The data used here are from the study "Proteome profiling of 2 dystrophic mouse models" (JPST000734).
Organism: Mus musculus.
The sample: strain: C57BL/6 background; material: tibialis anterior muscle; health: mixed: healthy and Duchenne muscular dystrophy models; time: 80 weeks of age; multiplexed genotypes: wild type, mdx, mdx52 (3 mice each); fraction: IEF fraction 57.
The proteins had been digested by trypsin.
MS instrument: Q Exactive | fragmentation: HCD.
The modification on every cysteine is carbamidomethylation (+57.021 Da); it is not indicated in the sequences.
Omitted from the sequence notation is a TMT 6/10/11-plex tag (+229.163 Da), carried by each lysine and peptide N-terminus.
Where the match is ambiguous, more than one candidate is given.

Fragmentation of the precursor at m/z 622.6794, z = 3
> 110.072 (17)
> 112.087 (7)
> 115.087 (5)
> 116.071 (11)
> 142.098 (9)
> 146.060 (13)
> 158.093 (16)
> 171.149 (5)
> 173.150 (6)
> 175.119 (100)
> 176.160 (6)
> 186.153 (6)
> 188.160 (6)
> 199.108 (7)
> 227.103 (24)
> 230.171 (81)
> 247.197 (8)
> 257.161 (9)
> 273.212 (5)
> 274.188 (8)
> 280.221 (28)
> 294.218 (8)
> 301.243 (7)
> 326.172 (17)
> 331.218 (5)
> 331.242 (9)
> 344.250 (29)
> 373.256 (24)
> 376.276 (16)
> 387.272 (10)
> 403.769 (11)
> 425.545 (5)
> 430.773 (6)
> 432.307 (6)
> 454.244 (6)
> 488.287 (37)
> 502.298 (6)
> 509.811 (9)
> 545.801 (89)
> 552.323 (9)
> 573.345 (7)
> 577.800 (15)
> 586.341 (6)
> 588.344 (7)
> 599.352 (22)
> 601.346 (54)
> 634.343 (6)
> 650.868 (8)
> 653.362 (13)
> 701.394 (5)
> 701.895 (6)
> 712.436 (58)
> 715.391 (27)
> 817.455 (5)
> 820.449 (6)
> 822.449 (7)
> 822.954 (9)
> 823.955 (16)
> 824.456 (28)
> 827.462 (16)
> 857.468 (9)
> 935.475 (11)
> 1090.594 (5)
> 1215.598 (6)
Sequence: KM[Oxidation]W[Trp->Kynurenin]DDLPEVVR
Assignment confidence: 0.90
Modifications: oxidation on M2 and oxidation to kynurenine on W3 | Chemical formula: C77[13C]8H138N18[15N]2O24S | Calculated mass: 1865.0123 Da | Explained intensity: 44% | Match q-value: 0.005 | Taxon: Mus musculus | Residues the ladder does not order: M2-D4
Peaks accounted for: Imm-R-NH3 = 112.087, y1-NH3 = 158.093, y1 = 175.119, whole tag = 230.171, y2-NH3 = 257.161, y2 = 274.188, b1(2+) = 294.218, DLP internal = 326.172, y3 = 373.256, y4 = 502.298, b5(2+) = 577.800, y5 = 599.352, p-CH4SO(3+) = 601.346, b6(2+) = 634.343, y6 = 712.436, y7 = 827.462, b5-CH4SO = 1090.594, y10-CH4SO = 1215.598